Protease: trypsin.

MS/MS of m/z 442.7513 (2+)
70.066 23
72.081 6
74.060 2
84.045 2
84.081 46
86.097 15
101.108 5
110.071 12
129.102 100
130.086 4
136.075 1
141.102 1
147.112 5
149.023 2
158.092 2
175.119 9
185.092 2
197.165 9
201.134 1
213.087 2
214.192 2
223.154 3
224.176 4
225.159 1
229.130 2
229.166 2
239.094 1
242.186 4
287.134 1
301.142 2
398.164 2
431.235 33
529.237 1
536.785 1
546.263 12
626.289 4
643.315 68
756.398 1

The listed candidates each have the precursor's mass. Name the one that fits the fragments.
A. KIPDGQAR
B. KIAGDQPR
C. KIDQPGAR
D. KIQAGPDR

A: KIPDGQAR.

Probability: 99%
Matched peaks:
175.12 y1
431.24 y4
546.26 y5
643.32 y6
756.40 y7
242.19 b2
158.09 y1-NH3
229.13 y2-NH3
529.24 y5-NH3
626.29 y6-NH3
224.18 b2-H2O
225.16 b2-NH3
101.11 a1
214.19 a2
185.09 int(PD-CO)
213.09 int(PD)
398.16 int(PDGQ)
70.07 imm P
84.05 imm Q-NH3
84.08 imm K-NH3
86.10 imm L/I